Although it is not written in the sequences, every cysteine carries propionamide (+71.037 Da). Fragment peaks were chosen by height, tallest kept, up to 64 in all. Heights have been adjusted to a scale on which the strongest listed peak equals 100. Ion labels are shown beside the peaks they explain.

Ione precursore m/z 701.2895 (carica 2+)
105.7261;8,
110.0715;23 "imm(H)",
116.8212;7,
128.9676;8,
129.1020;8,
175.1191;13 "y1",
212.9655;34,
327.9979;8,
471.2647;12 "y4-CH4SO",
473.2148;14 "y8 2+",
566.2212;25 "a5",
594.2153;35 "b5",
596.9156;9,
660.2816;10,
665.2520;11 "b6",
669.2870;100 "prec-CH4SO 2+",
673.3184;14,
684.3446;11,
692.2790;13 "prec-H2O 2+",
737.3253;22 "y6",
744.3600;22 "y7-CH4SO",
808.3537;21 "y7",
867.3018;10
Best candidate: (-17.03)-QETDHASDM(+15.99)VNR
ID confidence: strong, 90%
Modifications: cyclisation to pyroglutamate on the N-terminus and oxidation on M9
Molecular formula: C54H84N18O24S
Precursor mass error: +1.3 ppm
Matched intensity: 71%
Cleavages seen: 4 of 11
From protein: IQ motif containing GTPase activating protein 2 (IQGAP2, A0AAA9TLU6)
Protein's organism: Bos taurus
Neutral mass: 1400.564 Da

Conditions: Sample species: Bos taurus. Experimental condition: strain: German Holstein; material: kidney cortex and medulla; medium: total mixed ration, 15% crude protein. The protein sample was treated with trypsin for digestion. Instrument for these spectra: Q Exactive HF.